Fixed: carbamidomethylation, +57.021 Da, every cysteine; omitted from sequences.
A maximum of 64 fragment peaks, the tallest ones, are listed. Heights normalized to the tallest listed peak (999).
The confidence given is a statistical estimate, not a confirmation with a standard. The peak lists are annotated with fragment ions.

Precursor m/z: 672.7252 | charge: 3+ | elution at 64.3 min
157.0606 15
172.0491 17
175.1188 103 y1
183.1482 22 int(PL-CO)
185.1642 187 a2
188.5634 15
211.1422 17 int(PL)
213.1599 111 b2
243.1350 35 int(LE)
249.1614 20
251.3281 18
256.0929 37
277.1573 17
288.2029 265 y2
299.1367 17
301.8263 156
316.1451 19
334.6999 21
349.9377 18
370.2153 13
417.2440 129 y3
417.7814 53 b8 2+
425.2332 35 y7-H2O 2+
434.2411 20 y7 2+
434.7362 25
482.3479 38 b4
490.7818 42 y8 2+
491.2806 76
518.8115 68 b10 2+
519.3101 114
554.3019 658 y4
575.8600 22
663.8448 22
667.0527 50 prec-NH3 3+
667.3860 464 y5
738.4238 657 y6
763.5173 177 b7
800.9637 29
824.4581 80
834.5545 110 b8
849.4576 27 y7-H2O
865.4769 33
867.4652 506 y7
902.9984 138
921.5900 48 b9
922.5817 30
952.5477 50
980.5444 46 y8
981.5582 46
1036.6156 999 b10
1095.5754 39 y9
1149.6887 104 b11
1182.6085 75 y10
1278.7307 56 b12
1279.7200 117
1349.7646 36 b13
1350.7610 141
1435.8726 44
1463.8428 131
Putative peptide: LVLRPLAASDLEALHELR, probability 99%
Mods: none
Formula: C90H154N26O26
Theoretical neutral mass: 2015.1528 Da
Bonds covered: 13 of 17
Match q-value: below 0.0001
From protein: N-acetyltransferase domain-containing protein (SMACR_04641, A0A8S8ZBM8)
Residues: 37-54
Organism: Sordaria macrospora
Precursor neutral mass: 2015.154 Da

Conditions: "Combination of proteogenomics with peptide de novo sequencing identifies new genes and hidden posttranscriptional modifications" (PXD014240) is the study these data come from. The sample under study is from Sordaria macrospora. Conditions of this sample: strain: R19027 (wild type); genotype: wild type; genome: PRJNA391581; material: mycelium; time: 7 days; medium: BMM liquid medium; method: trypsin digestion, pH 8. The peptides result from digestion with trypsin.